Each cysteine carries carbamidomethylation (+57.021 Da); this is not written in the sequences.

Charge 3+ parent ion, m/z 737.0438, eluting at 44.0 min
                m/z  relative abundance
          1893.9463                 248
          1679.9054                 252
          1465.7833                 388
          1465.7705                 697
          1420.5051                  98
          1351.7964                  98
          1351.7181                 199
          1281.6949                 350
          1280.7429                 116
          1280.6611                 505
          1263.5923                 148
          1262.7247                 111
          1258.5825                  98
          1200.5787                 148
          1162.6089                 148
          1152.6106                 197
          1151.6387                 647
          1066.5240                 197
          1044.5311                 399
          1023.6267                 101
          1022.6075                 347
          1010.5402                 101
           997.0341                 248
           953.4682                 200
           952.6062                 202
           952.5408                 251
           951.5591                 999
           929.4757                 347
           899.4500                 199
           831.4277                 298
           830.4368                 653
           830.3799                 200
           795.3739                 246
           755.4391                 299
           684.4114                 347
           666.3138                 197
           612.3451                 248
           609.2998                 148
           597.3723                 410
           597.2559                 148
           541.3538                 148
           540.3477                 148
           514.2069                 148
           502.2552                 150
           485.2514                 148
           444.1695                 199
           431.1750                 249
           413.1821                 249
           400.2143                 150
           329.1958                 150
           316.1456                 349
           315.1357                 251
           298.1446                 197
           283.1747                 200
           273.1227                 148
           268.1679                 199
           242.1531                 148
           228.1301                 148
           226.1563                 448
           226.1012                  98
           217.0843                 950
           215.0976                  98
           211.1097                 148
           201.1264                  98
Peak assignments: {"y5": 540.35, "y6 +G": 597.37, "y7 +S": 684.41, "y8 +A": 755.44, "y10 +PV": 951.56, "y11 +A": 1022.61, "y12 +E": 1151.64, "y13 +E": 1280.66, "y14 +A": 1351.72, "y15 +N": 1465.77, "y17 +TI": 1679.91, "y20²⁺ +VDV": 997.03, "b2 +SE": 217.08, "b3 +V": 316.15, "b4 +D": 431.18, "b9": 929.48, "b12 +EEA": 1258.58, "y2-NH3": 201.13, "b3-H2O": 298.14, "int PK": 226.16, "int APV": 268.17, "int GPK": 283.17, "int NAEE": 444.17}
Putative peptide: SEVDVTINAEEAPVASGPKPAK, 90%
Modifications: none
Elemental formula: C95H157N25O35
Share of listed intensity explained: 51%
Bond coverage: 14 of 21
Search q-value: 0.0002
Observed mass: 2208.110 Da
Order not fixed by the main ion series: S1-E2, T6-I7, P13-V14, P18-K22

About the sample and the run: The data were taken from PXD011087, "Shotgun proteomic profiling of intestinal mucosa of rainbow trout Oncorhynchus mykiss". Sample source (organism): Oncorhynchus mykiss. Recorded for this sample: material: posterior intestinal mucosa; treatment: Yersinia ruckeri biotype 2 (A7959-11) bath exposure; time: 3 days post exposure; extract: FASP tryptic digest. The sample was digested using trypsin. The data come from TripleTOF 5600.